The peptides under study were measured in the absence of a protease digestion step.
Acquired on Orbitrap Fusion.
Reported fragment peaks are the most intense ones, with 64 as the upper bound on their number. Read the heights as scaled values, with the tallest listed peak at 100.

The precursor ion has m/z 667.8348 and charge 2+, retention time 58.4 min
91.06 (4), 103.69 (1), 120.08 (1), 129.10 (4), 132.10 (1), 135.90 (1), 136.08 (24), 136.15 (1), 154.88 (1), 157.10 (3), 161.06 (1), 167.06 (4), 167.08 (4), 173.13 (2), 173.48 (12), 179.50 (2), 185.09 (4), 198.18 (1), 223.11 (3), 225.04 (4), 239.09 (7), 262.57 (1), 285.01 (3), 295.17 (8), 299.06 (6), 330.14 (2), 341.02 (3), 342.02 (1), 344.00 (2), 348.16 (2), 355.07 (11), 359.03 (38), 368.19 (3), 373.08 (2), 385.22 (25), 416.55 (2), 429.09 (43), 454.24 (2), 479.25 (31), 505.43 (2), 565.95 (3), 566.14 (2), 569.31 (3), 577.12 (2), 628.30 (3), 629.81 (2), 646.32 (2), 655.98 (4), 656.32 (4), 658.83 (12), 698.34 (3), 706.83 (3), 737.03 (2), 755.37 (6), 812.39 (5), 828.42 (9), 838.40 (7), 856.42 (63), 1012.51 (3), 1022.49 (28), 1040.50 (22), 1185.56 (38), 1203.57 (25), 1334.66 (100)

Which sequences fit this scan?
1. RLDPSEGTPSYL (confident)

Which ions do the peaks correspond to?
y1 (132.10), imm. Y (136.08), internal PS-CO (157.10), internal PS-H2O (167.08), internal PS (185.09), y2 (295.17), internal PSY-H2O (330.14), internal PSY (348.16), b3-NH3 (368.19), b3 (385.22), y4 (479.25), b5 (569.31), parent-H2O++ (658.83), b6 (698.34), b7 (755.37), a8 (828.42), b8-H2O (838.40), b8 (856.42), a10 (1012.51), b10-H2O (1022.49), b10 (1040.50), b11-H2O (1185.56), b11 (1203.57), parent (1334.66)

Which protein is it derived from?
Transcription factor COE1 (EBF1, Q9UH73), residues 246 to 257.

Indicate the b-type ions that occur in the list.
b3, b5, b6, b7, b8, b10 and b11.